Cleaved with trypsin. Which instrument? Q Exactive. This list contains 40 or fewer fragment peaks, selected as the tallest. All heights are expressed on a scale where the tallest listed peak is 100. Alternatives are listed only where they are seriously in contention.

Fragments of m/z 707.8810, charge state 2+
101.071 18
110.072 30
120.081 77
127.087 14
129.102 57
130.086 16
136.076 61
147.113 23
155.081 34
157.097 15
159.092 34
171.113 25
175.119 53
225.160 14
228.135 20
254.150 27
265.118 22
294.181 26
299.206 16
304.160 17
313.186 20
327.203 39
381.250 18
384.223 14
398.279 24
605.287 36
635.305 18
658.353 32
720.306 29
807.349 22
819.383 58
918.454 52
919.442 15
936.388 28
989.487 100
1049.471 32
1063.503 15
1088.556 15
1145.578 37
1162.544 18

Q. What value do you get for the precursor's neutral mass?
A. Neutral mass: 1413.747 Da; formula: (m/z − 1.00728) × 2.

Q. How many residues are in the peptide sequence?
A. 14 amino acid residues.

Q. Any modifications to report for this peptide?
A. The answer is no.

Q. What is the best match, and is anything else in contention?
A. LGVGVAVVDATEER [0.99]

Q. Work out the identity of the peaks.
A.
b2 171.113
y1 175.119
internal GVA 228.135
a4 299.206
y2 304.160
internal GVGV 313.186
b4 327.203
y5 605.287
y7 819.383
y8 918.454
y9 989.487
y10 1088.556
y11 1145.578

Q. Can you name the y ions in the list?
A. y1, y2, y5, y7, y8, y9, y10 and y11.

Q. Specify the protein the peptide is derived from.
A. histidine kinase (MXAN_7002, Q1CWV8), residues 328 to 341.

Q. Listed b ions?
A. b2 and b4.

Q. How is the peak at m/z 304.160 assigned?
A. m/z 304.160 represents y2, namely the last 2 residues (ER), charge 1+.